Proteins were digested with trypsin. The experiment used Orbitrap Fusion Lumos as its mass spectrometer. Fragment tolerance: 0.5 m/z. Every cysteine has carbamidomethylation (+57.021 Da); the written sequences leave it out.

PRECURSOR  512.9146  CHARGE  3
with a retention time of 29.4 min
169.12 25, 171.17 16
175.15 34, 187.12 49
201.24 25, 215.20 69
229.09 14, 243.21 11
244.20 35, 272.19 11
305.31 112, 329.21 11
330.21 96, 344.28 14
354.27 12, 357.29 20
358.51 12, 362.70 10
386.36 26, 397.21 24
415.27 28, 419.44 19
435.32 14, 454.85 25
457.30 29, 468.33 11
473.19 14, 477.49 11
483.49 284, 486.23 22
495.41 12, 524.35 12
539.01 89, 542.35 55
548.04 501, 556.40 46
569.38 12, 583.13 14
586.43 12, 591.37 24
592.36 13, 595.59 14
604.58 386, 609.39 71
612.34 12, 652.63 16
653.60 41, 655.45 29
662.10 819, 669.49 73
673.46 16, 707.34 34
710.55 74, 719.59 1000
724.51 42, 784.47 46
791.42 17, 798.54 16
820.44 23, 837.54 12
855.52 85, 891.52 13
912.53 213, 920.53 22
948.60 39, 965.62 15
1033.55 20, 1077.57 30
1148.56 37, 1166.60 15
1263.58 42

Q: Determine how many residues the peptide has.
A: It contains 13 residues.

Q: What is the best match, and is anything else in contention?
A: VDDIEGALDYRDR
Probability: 99%

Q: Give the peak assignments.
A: y1 175.15, a2 187.12, b2 215.20, y4++ 305.31, b3 330.21, a4 415.27, y7++ 454.85, y8++ 483.49, y9-H2O++ 539.01, y9++ 548.04, y4-H2O 591.37, y10++ 604.58, y4 609.39, y11++ 662.10, y5-NH3 707.34, y12-H2O++ 710.55, y12++ 719.59, y5 724.51, y6-NH3 820.44, y6 837.54, y8-NH3 948.60, y9-NH3 1077.57

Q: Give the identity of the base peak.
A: The signal at m/z 719.59 corresponds to y12++, namely the last 12 residues (DDIEGALDYRDR), charge 2+.

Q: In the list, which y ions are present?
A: y1, y4, y5, y6, y7, y8, y9, y10, y11 and y12.

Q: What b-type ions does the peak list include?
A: b2 and b3.

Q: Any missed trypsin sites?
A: The chain stayed uncut after R11, which makes 1.